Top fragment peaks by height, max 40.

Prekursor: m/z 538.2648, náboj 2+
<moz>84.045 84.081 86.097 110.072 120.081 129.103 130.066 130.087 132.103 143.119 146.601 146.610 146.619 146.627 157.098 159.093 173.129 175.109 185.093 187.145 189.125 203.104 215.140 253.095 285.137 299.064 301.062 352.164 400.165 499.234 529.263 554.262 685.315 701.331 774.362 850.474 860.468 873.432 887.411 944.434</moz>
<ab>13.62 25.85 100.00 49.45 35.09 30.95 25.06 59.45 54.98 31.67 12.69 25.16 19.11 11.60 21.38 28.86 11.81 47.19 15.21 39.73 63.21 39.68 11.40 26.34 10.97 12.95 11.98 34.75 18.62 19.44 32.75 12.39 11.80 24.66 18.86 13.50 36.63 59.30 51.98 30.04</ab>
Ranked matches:
#1 TTVDHFWGL, 99%
PTMs: none
Bond coverage: 6 of 8
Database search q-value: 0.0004
Protein's organism: Homo sapiens
Identified fragments:
ion	m/z
immonium L/I	86.097
immonium H	110.072
immonium F	120.081
y1	132.103
immonium W	159.093
a2	175.109
b2-18	185.093
y2	189.125
b2	203.104
internal DH	253.095
internal HF	285.137
internal VDH	352.164
internal DHF	400.165
internal VDHF	499.234
p-18(2+)	529.263
b5	554.262
b6	701.331
y6	774.362
y7	873.432
b7	887.411
b8	944.434

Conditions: Organism(s): Homo sapiens. Protease: none. Recorded with HCD fragmentation (instrument: Orbitrap Fusion).